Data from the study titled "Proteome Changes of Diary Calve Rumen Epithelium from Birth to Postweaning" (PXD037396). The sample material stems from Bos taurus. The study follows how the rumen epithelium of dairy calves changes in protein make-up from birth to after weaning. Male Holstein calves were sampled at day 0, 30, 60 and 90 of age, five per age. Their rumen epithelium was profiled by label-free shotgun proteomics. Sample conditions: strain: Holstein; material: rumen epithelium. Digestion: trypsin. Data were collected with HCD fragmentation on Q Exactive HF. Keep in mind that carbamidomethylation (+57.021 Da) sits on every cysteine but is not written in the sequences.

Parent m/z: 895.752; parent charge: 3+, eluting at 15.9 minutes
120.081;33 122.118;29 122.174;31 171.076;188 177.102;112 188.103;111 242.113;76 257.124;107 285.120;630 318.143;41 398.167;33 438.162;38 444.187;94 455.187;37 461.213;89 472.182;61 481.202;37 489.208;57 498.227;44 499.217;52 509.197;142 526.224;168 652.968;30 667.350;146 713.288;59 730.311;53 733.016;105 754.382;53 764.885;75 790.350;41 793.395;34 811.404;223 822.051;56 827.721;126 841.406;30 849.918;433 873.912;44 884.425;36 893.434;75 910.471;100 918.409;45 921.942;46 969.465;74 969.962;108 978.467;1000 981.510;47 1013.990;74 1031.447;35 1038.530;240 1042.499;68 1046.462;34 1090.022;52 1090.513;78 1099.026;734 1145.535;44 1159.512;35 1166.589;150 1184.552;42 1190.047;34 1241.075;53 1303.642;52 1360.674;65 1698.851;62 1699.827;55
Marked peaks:
- y7, 667.350
- y8, 754.382
- y9, 811.404
- y10, 910.471
- y11, 981.510
- y12, 1038.530
- y13, 1166.589
- y14, 1303.642
- y15, 1360.674
- y17++, 764.885
- y18++, 793.395
- y19++, 849.918
- y20++, 893.434
- y21++, 921.942
- y22++, 978.467
- y23++, 1013.990
- y24++, 1042.499
- y25++, 1099.026
- y27++, 1184.552
- y28++, 1241.075
- y28+++, 827.721
- b3, 318.143
- b5, 489.208
- b8, 730.311
- y19-NH3++, 841.406
- y20-H2O++, 884.425
- y22-H2O++, 969.465
- y22-NH3++, 969.962
- y25-H2O++, 1090.022
- y25-NH3++, 1090.513
- b5-NH3, 472.182
- b8-NH3, 713.288
- a2, 177.102
- a5, 461.213
- internal-P(ox)G, 171.076
- internal-P(ox)GA, 242.113
- internal-QGA, 257.124
- internal-P(ox)GN, 285.120
- internal-P(ox)GNP(ox), 398.167
- internal-P(ox)GNP(ox)G, 455.187
- internal-P(ox)GAP(ox)GS, 499.217
- internal-P(ox)GNP(ox)GA, 526.224
- imm(F), 120.081
Candidate: GFP(ox)GNP(ox)GAP(ox)GSP(ox)GPAGHQGAVGSP(ox)GPAGPR (likely, 65%); or another sequence or form (unlikely, 35%)